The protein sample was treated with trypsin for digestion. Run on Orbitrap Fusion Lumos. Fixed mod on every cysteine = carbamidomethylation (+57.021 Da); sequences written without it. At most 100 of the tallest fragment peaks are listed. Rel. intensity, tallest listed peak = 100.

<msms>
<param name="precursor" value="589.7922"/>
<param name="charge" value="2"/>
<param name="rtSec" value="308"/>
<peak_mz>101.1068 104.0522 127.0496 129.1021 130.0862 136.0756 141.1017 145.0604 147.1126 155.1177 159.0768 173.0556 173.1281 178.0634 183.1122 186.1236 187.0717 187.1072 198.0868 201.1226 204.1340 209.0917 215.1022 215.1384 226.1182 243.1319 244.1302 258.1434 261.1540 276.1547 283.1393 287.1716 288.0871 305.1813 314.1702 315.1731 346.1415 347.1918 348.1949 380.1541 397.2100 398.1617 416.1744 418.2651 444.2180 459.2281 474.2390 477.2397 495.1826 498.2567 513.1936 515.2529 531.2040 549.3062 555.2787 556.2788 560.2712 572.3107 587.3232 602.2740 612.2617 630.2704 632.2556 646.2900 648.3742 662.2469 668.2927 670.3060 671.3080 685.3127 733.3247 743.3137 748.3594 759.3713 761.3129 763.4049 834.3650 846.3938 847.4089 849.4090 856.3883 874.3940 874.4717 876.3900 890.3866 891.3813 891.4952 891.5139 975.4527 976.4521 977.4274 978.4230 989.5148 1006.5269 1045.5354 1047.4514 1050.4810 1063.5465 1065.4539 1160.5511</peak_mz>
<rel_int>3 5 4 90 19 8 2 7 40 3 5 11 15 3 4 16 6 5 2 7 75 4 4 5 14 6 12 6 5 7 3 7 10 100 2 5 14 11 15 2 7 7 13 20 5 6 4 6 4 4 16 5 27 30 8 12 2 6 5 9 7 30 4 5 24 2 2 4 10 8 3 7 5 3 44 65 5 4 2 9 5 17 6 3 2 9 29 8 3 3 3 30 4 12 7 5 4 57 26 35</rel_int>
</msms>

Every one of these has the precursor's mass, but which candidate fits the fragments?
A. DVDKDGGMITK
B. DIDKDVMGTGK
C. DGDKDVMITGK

C fits best.

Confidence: 99%
What each peak is:
m/z 101.1068: imm K
m/z 104.0522: imm M
m/z 129.1021: y1-H2O
m/z 130.0862: y1-NH3
m/z 145.0604: a2
m/z 147.1126: y1
m/z 159.0768: int TG
m/z 173.0556: b2
m/z 186.1236: y2-H2O
m/z 187.1072: y2-NH3
m/z 204.1340: y2
m/z 215.1022: int DV
m/z 215.1384: int IT
m/z 244.1302: int DK
m/z 287.1716: y3-H2O
m/z 305.1813: y3
m/z 346.1415: int DVM
m/z 416.1744: b4
m/z 418.2651: y4
m/z 459.2281: int DVMI
m/z 474.2390: int KDVM
m/z 513.1936: b5-H2O
m/z 531.2040: b5
m/z 549.3062: y5
m/z 602.2740: a6
m/z 612.2617: b6-H2O
m/z 630.2704: b6
m/z 648.3742: y6
m/z 761.3129: b7
m/z 763.4049: y7
m/z 856.3883: b8-H2O
m/z 874.3940: b8
m/z 874.4717: y8-NH3
m/z 891.4952: y8
m/z 975.4527: b9
m/z 1006.5269: y9
m/z 1045.5354: y10-H2O
m/z 1063.5465: y10